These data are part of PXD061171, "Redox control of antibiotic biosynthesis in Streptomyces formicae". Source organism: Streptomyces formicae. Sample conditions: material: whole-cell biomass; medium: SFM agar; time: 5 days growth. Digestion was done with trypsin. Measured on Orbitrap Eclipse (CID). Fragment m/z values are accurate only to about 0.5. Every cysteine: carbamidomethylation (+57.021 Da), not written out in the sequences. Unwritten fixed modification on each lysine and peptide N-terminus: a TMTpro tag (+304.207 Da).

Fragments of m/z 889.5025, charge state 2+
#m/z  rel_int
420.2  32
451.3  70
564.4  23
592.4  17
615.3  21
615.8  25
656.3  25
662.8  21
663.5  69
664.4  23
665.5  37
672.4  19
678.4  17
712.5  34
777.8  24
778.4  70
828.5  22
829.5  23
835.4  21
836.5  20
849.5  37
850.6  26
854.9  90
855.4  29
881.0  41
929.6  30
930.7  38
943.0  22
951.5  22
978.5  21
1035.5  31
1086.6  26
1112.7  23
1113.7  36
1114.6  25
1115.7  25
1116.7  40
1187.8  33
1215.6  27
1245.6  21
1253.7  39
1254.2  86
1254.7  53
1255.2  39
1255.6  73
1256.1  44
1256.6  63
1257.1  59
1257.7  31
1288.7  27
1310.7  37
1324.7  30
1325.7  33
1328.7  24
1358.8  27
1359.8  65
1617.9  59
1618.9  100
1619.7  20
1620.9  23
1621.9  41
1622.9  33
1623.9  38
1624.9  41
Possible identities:
1. DATAWTYTLK [90%]
Modifications: only the fixed ones | Formula: C70[13C]14H130N14[15N]4O23 | Monoisotopic mass: 1776.9907 Da | Backbone bonds with an ion: 7 of 9 | Protein: Solute-binding protein family 5 domain-containing protein (KY5_5282, A0A291QES0) | Observed mass: 1776.990 Da | Order taken from the database: A2-T3, T8-L9
Peak assignments: y1 +K at 451.3, y3 +TL at 665.5, y4 +Y at 828.5, y5 +T at 929.6, y6 +W at 1115.7, y9 +ATA at 1358.8, b1 +D at 420.2, b3 +AT at 592.4, b4 +A at 663.5, b5 +W at 849.5, b7 +TY at 1113.7, y2 or a3 at 564.4, b4 13C at 664.4, b5 13C at 850.6, b7 13C at 1114.6